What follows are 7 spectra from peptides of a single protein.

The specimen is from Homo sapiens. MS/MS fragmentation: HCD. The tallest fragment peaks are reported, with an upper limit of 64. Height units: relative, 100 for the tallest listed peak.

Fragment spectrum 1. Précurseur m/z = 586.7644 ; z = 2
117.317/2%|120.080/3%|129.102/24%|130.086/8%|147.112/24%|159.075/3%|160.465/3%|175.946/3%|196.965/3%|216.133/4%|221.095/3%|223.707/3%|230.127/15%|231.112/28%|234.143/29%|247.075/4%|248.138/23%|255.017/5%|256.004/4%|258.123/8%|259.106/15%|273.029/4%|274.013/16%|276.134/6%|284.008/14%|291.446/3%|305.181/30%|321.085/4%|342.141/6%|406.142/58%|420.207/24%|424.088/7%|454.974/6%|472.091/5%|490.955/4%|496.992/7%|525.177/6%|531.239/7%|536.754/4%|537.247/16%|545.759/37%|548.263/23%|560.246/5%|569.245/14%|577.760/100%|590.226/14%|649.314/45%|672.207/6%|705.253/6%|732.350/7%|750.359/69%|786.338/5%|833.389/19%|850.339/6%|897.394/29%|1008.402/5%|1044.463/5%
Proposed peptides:
* QFM[Oxidation]TTQDASK (prob. 99%)
Peaks accounted for: {"y1": 147.11, "y2": 234.14, "y3": 305.18, "y4": 420.21, "y5": 548.26, "y6": 649.31, "y7": 750.36, "y8": 897.39, "y9": 1044.46, "b2": 276.13, "y1-H2O": 129.10, "y1-NH3": 130.09, "y2-H2O": 216.13, "y5-NH3": 531.24, "y7-H2O": 732.35, "b2-H2O": 258.12, "b2-NH3": 259.11, "b3-NH3": 406.14, "b7-H2O": 850.34, "b9-H2O": 1008.40, "a2": 248.14, "p-H2O++": 577.76, "int AS": 159.08, "Imm-F": 120.08}

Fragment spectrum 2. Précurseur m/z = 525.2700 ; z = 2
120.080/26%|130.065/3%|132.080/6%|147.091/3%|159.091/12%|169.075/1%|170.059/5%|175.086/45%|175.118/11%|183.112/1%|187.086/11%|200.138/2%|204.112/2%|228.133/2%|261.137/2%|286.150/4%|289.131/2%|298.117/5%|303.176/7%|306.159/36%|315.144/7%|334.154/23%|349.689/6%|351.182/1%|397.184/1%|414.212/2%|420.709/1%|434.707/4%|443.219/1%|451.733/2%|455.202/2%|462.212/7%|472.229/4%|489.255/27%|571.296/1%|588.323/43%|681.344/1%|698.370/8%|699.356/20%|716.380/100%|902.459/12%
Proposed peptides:
* FWQVWQR (prob. 99%)
Peaks accounted for: {"y1": 175.12, "y2": 303.18, "y3": 489.26, "y4": 588.32, "y5": 716.38, "y6": 902.46, "y6++": 451.73, "b2": 334.15, "b3": 462.21, "y2-NH3": 286.15, "y3-NH3": 472.23, "y4-NH3": 571.30, "y5-NH3": 699.36, "y6-NH3++": 443.22, "a2": 306.16, "int QV-CO": 200.14, "int QV": 228.13, "int WQ": 315.14, "int WQV": 414.21, "Imm-F": 120.08, "Imm-W": 159.09}

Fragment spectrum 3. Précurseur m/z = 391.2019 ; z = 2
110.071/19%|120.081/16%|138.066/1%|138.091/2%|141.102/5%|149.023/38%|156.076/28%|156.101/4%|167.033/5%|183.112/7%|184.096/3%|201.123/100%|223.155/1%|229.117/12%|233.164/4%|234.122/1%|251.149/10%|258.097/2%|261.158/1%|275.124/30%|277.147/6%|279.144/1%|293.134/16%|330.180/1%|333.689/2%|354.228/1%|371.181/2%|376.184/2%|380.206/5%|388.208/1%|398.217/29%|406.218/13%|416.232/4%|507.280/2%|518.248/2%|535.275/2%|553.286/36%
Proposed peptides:
* DLFLHH (prob. 98%)
Peaks accounted for: {"y1": 156.08, "y2": 293.13, "y3": 406.22, "y4": 553.29, "y4++": 277.15, "y5++": 333.69, "b2": 229.12, "b3": 376.18, "y1-H2O": 138.07, "y2-H2O": 275.12, "y3-H2O": 388.21, "y4-H2O": 535.28, "a2": 201.12, "int LH-CO": 223.16, "int LF-CO": 233.16, "int LH": 251.15, "int LF": 261.16, "int FLH": 398.22, "Imm-H": 110.07, "Imm-F": 120.08}

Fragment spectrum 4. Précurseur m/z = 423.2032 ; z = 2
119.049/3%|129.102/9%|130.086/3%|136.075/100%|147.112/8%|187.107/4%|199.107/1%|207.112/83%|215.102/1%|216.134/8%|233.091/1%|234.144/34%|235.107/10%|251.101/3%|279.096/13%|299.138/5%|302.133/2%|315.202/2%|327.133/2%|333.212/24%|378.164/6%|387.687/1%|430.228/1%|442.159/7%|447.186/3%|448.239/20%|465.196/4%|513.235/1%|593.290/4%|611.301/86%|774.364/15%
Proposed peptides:
* AYYDVSK (prob. 99%)
Peaks accounted for: {"y1": 147.11, "y2": 234.14, "y3": 333.21, "y4": 448.24, "y5": 611.30, "y6": 774.36, "y6++": 387.69, "b2": 235.11, "y1-H2O": 129.10, "y1-NH3": 130.09, "y2-H2O": 216.13, "y3-H2O": 315.20, "y4-H2O": 430.23, "y5-H2O": 593.29, "a2": 207.11, "int VS": 187.11, "int DV": 215.10, "int YD-CO": 251.10, "int YD": 279.10, "int YY-CO": 299.14, "int DVS": 302.13, "int YY": 327.13, "int YDV": 378.16, "int YYD": 442.16, "int YDVS": 465.20, "Imm-Y": 136.08}

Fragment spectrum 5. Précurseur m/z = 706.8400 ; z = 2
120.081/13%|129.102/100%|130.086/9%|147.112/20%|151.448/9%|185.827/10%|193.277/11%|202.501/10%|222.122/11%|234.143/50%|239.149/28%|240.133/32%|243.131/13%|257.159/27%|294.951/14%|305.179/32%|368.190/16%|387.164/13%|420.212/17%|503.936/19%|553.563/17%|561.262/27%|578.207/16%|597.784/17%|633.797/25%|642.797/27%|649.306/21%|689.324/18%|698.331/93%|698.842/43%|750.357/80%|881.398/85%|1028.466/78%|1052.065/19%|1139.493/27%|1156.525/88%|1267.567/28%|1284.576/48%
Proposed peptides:
* KQQFMTTQDASK (prob. 99%)
Peaks accounted for: {"y1": 147.11, "y2": 234.14, "y3": 305.18, "y4": 420.21, "y6": 649.31, "y7": 750.36, "y8": 881.40, "y9": 1028.47, "y10": 1156.53, "y11": 1284.58, "y11++": 642.80, "b2": 257.16, "b11++": 633.80, "y1-H2O": 129.10, "y1-NH3": 130.09, "y10-NH3": 1139.49, "y11-NH3": 1267.57, "b2-H2O": 239.15, "b2-NH3": 240.13, "b3-NH3": 368.19, "p-NH3++": 698.33, "Imm-F": 120.08}

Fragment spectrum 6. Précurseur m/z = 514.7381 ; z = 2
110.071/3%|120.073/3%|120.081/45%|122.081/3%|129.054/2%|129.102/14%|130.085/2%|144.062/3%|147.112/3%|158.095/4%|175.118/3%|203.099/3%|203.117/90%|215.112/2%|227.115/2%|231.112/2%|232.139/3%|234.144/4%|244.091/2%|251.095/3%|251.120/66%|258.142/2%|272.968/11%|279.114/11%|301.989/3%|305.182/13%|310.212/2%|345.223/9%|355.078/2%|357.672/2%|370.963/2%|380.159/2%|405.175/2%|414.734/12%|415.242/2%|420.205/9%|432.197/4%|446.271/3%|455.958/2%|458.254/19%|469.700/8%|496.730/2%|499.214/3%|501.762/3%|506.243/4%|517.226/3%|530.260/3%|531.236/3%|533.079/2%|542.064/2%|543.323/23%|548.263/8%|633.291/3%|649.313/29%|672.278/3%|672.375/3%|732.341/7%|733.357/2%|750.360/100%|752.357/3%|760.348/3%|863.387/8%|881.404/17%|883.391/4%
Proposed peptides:
* FMTTQDASK (prob. 99%)
Peaks accounted for: {"y1": 147.11, "y2": 234.14, "y3": 305.18, "y4": 420.21, "y5": 548.26, "y6": 649.31, "y7": 750.36, "y8": 881.40, "b2": 279.11, "b3": 380.16, "y1-H2O": 129.10, "y1-NH3": 130.09, "y5-H2O": 530.26, "y5-NH3": 531.24, "y7-H2O": 732.34, "y8-H2O": 863.39, "y8-H2O++": 432.20, "a2": 251.12, "int QD": 244.09, "Imm-F": 120.08}

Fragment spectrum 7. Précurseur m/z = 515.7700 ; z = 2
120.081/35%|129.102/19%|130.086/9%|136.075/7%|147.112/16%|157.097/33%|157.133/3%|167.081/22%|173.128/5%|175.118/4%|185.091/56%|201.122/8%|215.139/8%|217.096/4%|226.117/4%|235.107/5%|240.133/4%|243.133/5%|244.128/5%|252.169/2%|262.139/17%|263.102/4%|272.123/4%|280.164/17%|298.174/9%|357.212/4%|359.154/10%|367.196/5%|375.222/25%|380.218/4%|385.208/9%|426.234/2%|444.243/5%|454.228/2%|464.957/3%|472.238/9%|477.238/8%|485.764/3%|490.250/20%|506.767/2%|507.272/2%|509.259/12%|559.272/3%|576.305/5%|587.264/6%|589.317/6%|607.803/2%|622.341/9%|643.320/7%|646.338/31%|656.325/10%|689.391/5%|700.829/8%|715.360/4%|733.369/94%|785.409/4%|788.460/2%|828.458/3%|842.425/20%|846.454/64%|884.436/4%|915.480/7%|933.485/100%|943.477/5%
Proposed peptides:
* PSISGVDLDK (prob. 90%)
Peaks accounted for: {"y1": 147.11, "y2": 262.14, "y3": 375.22, "y4": 490.25, "y5": 589.32, "y6": 646.34, "y7": 733.37, "y8": 846.45, "y9": 933.49, "b2": 185.09, "b3": 298.17, "b4": 385.21, "b7": 656.33, "b9": 884.44, "y1-H2O": 129.10, "y1-NH3": 130.09, "y2-H2O": 244.13, "y3-H2O": 357.21, "y4-H2O": 472.24, "y7-H2O": 715.36, "y9-H2O": 915.48, "b2-H2O": 167.08, "b3-H2O": 280.16, "a2": 157.10, "p-H2O++": 506.77, "int SI-CO": 173.13, "int SI": 201.12, "int GVD": 272.12, "int SGVD": 359.15, "p-H2O++ 13C": 507.27}

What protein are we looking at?
Secretagogin (SCGN, O76038).

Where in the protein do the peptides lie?
FWQVWQR (17-23), KQQFMTTQDASK (63-74), QFMTTQDASK (65-74), FMTTQDASK (66-74), DLFLHH (136-141), AYYDVSK (207-213), PSISGVDLDK (235-244).

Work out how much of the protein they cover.
The covered part amounts to 42 of 276 residues (15%).